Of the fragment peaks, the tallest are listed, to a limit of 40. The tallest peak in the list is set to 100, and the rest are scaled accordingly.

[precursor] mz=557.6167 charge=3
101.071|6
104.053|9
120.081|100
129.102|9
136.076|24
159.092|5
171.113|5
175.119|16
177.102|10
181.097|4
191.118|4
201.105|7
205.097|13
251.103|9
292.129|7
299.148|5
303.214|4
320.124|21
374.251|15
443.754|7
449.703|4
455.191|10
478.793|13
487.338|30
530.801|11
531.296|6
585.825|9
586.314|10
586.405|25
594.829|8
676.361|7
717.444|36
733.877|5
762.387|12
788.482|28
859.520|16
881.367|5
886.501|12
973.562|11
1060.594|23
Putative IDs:
- FGDYQSNAAMVLAKR	0.99
PTMs: none
Theoretical neutral mass: 1669.8246 Da
Error: +2.2 ppm
Matched intensity: 81%
Bond coverage: 14 of 14
Source protein: Arginine--tRNA ligase (argS, B2UPU8)
Organism: Akkermansia muciniphila
Matched peaks: 175.119 y1; 303.214 y2; 374.251 y3; 487.338 y4; 586.405 y5; 717.444 y6; 788.482 y7; 859.520 y8; 973.562 y9; 1060.594 y10; 530.801 y10++; 594.829 y11++; 676.361 y12++; 733.877 y13++; 762.387 y14++; 205.097 b2; 320.124 b3; 585.825 y11-H2O++; 586.314 y11-NH3++; 177.102 a2; 292.129 a3; 101.071 imm Q; 104.053 imm M; 120.081 imm F; 136.076 imm Y

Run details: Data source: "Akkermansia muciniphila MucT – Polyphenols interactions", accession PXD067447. Sample: Akkermansia muciniphila ATCC BAA-835. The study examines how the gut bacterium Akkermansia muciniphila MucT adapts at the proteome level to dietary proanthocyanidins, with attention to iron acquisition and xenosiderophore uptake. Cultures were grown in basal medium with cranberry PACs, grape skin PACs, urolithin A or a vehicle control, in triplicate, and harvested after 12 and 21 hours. Experimental condition: strain: MucT (ATCC BAA-835); material: cells; medium: basal medium; treatment: vehicle control; time: 21 h. Digestion protease: trypsin. For these measurements the instrument was Orbitrap Exploris 480 and fragmentation was done by HCD.